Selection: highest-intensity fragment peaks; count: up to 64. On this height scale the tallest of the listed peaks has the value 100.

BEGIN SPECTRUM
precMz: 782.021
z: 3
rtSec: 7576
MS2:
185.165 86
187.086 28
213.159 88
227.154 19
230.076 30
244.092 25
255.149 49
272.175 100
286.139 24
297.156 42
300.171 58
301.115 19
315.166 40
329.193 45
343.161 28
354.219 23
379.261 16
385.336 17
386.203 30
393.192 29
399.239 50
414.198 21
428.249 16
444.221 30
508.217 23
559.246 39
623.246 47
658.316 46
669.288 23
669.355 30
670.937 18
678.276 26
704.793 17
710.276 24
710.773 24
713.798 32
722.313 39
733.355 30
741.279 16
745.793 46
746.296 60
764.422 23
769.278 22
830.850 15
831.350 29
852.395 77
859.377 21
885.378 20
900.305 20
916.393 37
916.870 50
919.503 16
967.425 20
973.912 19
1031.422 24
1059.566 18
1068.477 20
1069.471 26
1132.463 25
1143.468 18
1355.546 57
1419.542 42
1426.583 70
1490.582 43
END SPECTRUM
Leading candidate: VLWLGDGIAGDDTDGHVDDM[Oxidation]AR (prob. 99%)
Chemical formula: C98H150N28O37S
Calculated monoisotopic mass: 2343.0437 Da
Share of listed intensity explained: 64%
Bond coverage: 14 of 21
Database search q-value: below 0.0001
Measured neutral mass: 2343.041 Da
Ion assignments:
mz,ion
393.192,y3+
508.217,y4+
623.246,y5+
722.313,y6+
859.377,y7+
916.393,y8+
1031.422,y9+
1132.463,y10+
1419.542,y13+
710.276,y13++
1490.582,y14+
745.793,y14++
830.850,y16++
916.870,y18++
213.159,b2+
399.239,b3+
329.193,y3-CH4SO+
444.221,y4-CH4SO+
559.246,y5-CH4SO+
658.316,y6-CH4SO+
852.395,y8-CH4SO+
1068.477,y10-CH4SO+
1355.546,y13-CH4SO+
678.276,y13-CH4SO++
1426.583,y14-CH4SO+
713.798,y14-CH4SO++
967.425,b19-H2O++
185.165,a2+
230.076,GDG internal
244.092,AGD internal
286.139,LGD internal
343.161,LGDG internal
710.773,y13++ isotope
746.296,y14++ isotope
831.350,y16++ isotope
1069.471,y10-CH4SO+ isotope

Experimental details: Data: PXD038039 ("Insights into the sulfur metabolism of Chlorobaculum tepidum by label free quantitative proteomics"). The sample comes from Chlorobaculum tepidum TLS. Sample details: material: whole cell lysate; time: 40 hours post incubation. Proteins were digested with trypsin. Fragmentation was done with HCD.